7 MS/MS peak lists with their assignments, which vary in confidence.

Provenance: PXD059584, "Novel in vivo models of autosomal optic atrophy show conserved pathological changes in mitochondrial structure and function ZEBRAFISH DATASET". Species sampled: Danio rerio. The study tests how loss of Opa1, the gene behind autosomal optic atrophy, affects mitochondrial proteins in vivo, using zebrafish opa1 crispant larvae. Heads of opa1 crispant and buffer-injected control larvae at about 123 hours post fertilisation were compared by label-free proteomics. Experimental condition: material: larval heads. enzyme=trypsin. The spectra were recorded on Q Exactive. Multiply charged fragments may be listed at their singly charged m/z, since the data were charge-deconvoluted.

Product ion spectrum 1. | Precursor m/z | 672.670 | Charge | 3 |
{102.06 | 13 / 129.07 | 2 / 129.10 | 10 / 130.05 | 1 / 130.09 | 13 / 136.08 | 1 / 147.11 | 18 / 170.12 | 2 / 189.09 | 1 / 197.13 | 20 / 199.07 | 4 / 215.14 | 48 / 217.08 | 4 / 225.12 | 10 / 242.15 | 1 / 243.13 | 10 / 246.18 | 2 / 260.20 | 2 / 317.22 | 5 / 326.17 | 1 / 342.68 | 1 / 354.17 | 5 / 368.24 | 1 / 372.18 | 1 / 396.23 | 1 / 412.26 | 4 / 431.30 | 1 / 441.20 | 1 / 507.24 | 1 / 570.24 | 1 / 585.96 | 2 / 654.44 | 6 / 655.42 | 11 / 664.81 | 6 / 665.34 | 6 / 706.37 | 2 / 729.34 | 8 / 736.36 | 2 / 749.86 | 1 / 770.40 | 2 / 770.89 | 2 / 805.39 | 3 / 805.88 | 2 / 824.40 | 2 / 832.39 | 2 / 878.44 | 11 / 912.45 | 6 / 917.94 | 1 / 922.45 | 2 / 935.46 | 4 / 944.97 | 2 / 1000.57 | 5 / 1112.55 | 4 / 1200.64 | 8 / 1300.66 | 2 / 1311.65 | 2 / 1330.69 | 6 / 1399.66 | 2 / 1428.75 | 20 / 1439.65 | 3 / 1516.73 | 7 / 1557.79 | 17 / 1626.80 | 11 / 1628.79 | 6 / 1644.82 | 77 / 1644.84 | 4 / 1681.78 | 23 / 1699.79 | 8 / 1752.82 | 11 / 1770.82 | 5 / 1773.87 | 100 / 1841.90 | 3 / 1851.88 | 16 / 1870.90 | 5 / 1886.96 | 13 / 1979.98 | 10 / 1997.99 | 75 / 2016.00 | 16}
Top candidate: ELESEVEAEQRRGADAVK (prob. 0.90); or ELESEIDAEQRRGADAVK (prob. 0.10)
Cleavages seen: 10 of 17
Ions assigned, taking the likeliest candidate: 102.06 [a1], 129.07 [internal GA], 129.10 [y1-H2O], 130.09 [y1-NH3], 147.11 [y1], 189.09 [internal ES-CO], 199.07 [internal ES-H2O], 215.14 [a2], 217.08 [internal ES], 225.12 [b2-H2O], 243.13 [b2], 246.18 [y2], 317.22 [y3], 354.17 [b3-H2O], 372.18 [b3], 441.20 [b4-H2O], 570.24 [b5-H2O], 706.37 [y13-NH3^2+], 770.40 [y14-H2O^2+], 770.89 [y14-NH3^2+], 878.44 [y16-H2O^2+], 935.46 [b17^2+], 1000.57 [y9], 1200.64 [y11], 1428.75 [y13], 1557.79 [y14], 1626.80 [y15-H2O], 1644.82 [y15], 1681.78 [b15-H2O], 1699.79 [b15], 1752.82 [b16-H2O], 1770.82 [b16], 1773.87 [y16], 1851.88 [b17-H2O], 1886.96 [y17], 2016.00 [p]

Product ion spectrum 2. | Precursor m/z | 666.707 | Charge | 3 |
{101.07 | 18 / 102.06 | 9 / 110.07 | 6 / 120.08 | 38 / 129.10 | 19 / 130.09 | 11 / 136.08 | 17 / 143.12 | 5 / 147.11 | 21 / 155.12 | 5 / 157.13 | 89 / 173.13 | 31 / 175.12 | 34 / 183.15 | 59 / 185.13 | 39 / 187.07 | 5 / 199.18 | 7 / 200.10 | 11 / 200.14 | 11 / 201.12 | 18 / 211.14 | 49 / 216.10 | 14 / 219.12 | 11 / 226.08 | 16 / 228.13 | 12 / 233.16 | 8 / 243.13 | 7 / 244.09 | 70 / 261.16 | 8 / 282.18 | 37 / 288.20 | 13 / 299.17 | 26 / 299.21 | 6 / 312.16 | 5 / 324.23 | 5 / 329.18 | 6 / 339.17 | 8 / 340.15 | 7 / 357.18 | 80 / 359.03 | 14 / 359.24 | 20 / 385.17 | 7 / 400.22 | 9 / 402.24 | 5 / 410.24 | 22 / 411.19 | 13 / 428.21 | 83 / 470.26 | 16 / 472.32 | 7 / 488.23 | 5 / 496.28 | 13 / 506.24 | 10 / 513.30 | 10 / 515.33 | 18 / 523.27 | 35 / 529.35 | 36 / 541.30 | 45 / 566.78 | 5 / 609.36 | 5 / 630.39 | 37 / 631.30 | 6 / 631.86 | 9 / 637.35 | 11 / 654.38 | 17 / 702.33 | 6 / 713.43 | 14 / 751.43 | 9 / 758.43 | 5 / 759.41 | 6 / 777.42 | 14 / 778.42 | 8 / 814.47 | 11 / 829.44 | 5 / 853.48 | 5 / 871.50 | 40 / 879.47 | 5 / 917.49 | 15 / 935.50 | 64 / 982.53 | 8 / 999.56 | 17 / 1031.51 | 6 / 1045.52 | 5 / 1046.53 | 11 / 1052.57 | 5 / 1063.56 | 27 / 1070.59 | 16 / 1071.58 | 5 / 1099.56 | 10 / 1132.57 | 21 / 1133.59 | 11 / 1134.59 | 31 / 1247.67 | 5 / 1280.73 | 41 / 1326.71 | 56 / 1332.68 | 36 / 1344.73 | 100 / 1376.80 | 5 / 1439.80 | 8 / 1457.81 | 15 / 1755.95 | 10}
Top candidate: AINEIIPLAQGTM[+15.9949]TGLAIR (prob. 0.99)
Cleavages seen: 16 of 18 | Protein match: Matrilin-4 isoform X1 (matn4, A0AC58JRA4) | Species: Danio rerio
Ions assigned: 101.07 [Q immonium], 102.06 [E immonium], 157.13 [a2], 175.12 [y1], 183.15 [internal IP-CO], 185.13 [b2], 200.10 [internal AQ], 200.14 [internal IN-CO], 211.14 [internal IP], 216.10 [internal NE-CO], 226.08 [internal NE-H2O], 228.13 [internal IN], 243.13 [internal EI], 244.09 [internal NE], 282.18 [internal PLA], 288.20 [y2], 299.17 [b3], 324.23 [internal IIP], 339.17 [internal INE-H2O], 357.18 [internal INE], 359.24 [y3], 400.22 [a4], 410.24 [internal PLAQ], 411.19 [b4-NH3], 428.21 [b4], 470.26 [internal INEI], 472.32 [y4], 513.30 [a5], 523.27 [y10-H2O^2+], 529.35 [y5], 541.30 [b5], 630.39 [y6], 637.35 [b6-NH3], 654.38 [b6], 713.43 [y7-CH4SO], 751.43 [b7], 759.41 [y7-H2O], 777.42 [y7], 814.47 [y8-CH4SO], 871.50 [y9-CH4SO], 917.49 [y9-H2O], 935.50 [y9], 999.56 [p^2+], 1046.53 [y10-NH3], 1063.56 [y10], 1070.59 [y11-CH4SO], 1134.59 [y11], 1247.67 [y12], 1280.73 [y13-CH4SO], 1326.71 [y13-H2O], 1344.73 [y13], 1439.80 [y14-H2O], 1457.81 [y14]

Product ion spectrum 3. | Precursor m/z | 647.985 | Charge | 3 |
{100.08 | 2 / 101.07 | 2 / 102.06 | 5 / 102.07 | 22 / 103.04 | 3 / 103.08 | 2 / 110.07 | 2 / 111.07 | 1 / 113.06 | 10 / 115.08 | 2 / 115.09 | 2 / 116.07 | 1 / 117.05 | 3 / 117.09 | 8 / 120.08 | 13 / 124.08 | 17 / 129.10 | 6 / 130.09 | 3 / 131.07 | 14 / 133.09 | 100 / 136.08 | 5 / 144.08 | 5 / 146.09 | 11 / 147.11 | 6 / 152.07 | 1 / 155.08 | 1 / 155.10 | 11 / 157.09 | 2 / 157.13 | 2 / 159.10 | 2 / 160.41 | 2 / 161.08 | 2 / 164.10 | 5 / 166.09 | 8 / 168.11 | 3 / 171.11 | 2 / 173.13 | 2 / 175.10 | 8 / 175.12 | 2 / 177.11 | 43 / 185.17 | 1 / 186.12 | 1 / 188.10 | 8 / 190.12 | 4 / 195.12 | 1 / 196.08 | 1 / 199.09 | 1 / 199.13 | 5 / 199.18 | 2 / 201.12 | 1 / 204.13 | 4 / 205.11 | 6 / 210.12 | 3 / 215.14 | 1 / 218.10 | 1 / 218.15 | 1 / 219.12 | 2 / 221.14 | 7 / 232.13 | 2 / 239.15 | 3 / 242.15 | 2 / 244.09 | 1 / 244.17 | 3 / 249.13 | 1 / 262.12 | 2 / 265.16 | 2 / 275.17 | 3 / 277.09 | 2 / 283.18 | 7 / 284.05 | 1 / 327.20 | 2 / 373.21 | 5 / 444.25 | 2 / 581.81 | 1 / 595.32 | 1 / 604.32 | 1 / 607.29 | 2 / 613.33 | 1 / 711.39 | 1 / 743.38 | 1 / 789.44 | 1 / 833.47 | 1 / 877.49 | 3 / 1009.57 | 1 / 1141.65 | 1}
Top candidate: TTSPTQDPSAPNIANASAAK (prob. 0.30)
Ions assigned: 101.07 [Q immonium], 129.10 [y1-H2O], 130.09 [y1-NH3], 147.11 [y1], 201.12 [y2-NH3], 218.15 [y2], 373.21 [y8^2+]

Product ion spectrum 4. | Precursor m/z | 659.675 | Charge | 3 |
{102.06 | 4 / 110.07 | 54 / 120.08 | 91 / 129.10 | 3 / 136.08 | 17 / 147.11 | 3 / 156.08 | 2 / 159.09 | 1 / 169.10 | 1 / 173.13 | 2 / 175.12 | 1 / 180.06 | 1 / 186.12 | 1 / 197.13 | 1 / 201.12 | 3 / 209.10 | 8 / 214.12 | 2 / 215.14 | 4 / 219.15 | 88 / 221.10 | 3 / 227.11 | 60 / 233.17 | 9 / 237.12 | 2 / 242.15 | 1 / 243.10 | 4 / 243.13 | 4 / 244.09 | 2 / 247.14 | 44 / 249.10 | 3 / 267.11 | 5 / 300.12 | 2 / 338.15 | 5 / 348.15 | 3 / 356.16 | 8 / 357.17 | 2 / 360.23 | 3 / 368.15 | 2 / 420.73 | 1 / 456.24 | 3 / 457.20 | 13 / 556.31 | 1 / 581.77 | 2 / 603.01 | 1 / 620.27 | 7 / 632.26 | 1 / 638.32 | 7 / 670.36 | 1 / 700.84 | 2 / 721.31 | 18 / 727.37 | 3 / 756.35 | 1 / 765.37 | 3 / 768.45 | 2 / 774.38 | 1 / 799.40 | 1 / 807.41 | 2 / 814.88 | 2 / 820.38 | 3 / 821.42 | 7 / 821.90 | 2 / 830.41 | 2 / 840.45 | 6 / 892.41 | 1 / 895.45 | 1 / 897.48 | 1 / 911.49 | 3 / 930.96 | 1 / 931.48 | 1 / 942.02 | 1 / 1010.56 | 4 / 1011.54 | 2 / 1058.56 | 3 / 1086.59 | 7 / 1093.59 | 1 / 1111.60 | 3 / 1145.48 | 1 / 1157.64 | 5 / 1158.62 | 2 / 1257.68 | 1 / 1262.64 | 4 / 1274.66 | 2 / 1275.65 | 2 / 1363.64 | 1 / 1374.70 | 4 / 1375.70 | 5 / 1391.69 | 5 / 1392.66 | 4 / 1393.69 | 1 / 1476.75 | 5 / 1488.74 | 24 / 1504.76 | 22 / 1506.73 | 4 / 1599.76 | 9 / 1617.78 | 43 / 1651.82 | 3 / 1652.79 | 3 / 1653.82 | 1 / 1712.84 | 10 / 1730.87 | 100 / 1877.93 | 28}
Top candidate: none found

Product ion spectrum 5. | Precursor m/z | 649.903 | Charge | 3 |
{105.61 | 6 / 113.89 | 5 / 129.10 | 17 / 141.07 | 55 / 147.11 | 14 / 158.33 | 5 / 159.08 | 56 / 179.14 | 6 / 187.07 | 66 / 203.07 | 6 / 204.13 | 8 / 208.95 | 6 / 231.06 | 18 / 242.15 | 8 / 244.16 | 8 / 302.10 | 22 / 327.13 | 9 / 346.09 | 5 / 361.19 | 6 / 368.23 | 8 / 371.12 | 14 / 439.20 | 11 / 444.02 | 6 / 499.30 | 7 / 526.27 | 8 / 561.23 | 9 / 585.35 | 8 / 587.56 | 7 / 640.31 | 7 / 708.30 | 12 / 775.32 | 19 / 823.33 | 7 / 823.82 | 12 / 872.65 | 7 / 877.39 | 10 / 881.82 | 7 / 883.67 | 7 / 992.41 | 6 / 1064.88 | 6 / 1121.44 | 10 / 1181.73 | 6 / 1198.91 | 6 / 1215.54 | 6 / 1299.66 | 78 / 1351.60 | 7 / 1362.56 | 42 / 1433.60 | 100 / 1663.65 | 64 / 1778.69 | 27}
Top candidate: none found

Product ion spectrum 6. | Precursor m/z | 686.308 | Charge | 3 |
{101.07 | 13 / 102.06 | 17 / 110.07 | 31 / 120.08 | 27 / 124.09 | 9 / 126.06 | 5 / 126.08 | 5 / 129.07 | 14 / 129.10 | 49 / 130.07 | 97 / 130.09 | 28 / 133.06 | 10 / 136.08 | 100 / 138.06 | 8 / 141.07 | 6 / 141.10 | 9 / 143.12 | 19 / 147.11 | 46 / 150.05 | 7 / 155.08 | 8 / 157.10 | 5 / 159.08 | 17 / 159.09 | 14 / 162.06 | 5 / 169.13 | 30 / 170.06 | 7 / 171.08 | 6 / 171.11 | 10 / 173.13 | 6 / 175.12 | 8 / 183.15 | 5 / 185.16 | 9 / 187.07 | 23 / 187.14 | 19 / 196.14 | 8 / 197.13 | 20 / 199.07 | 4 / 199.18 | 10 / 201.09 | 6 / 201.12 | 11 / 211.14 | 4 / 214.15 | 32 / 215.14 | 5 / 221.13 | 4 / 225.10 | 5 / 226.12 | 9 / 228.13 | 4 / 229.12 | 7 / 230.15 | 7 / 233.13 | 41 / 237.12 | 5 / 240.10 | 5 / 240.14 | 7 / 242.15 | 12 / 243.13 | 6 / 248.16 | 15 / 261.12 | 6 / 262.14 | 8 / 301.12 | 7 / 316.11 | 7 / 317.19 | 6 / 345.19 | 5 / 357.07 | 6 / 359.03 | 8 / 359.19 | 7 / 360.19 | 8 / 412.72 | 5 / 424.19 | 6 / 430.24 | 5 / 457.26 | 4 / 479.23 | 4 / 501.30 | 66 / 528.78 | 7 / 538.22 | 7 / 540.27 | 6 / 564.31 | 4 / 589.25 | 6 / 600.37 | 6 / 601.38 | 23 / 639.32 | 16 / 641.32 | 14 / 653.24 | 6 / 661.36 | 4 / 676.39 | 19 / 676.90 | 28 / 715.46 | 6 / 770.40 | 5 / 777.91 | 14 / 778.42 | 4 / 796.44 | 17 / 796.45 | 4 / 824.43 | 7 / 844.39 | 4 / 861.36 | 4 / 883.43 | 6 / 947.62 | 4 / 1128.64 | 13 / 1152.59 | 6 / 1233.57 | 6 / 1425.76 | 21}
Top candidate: no confident match

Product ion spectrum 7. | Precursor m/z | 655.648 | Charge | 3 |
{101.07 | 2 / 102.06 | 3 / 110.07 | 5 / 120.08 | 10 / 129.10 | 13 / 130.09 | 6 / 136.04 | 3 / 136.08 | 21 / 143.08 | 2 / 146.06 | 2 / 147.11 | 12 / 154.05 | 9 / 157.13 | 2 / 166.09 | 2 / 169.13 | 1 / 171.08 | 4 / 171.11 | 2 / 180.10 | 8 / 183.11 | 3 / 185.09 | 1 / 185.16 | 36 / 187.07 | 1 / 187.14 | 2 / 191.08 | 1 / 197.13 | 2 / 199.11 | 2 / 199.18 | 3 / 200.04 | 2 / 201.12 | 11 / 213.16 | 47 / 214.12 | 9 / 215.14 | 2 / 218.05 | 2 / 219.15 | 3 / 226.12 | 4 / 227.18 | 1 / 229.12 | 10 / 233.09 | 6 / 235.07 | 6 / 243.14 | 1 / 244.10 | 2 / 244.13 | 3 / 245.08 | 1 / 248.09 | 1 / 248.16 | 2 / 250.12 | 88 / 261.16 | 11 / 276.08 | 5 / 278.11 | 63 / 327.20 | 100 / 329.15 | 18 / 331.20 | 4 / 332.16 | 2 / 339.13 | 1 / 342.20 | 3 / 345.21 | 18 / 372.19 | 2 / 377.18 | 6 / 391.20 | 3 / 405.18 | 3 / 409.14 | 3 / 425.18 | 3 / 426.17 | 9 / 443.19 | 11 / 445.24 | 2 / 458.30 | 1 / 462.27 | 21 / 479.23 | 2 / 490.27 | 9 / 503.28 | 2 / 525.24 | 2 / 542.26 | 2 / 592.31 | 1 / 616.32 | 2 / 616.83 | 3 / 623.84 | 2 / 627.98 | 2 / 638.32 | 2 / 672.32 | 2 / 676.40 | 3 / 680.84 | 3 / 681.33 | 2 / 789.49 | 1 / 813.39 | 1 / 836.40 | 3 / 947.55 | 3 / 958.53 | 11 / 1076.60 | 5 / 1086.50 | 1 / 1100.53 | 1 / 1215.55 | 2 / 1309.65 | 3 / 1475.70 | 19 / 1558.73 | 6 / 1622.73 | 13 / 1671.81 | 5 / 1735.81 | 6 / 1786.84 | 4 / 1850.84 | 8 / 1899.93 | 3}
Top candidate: unassigned